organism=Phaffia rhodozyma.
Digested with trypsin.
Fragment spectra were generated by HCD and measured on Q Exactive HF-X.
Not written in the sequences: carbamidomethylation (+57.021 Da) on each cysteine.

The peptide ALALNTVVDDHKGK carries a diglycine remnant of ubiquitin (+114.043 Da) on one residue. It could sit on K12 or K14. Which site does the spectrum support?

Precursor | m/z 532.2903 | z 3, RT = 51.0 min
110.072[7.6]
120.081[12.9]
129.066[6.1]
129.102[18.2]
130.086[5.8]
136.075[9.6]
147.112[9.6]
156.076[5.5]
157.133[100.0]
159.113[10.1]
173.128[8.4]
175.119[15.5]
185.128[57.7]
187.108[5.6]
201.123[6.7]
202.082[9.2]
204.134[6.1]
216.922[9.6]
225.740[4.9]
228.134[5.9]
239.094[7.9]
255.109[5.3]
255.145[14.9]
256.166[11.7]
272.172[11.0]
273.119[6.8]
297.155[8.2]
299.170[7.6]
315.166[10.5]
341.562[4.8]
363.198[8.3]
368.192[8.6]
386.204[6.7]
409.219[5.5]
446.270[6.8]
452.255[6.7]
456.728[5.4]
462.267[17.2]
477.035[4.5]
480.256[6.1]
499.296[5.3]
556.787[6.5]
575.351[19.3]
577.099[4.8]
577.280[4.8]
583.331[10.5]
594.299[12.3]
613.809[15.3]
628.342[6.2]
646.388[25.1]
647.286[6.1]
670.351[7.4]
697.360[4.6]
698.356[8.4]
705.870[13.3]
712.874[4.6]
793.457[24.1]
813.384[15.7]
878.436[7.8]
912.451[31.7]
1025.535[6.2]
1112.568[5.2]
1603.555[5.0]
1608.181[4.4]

The site is K12, and the peptide is written ALALNTVVDDHK[GG]GK. Localization to K12 is in line with y1 at 147.112 and y2 at 204.134; localization to K14 is not.

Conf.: high, 99%
Assignments: 110.072 [Imm-H] | 129.102 [y1-H2O] | 130.086 [y1-NH3] | 147.112 [y1] | 157.133 [a2] | 173.128 [internal TV-CO] | 185.128 [b2] | 187.108 [y2-NH3] | 201.123 [internal TV] | 204.134 [y2] | 228.134 [internal LN] | 256.166 [b3] | 297.155 [internal NTV-H2O] | 299.170 [internal ALN] | 315.166 [internal NTV] | 446.270 [y3] | 456.728 [y7^2+] | 556.787 [y9^2+] | 583.331 [y4] | 613.809 [y10^2+] | 670.351 [y11^2+] | 697.360 [y12-NH3^2+] | 698.356 [y5] | 705.870 [y12^2+] | 813.384 [y6] | 912.451 [y7] | 1112.568 [y9]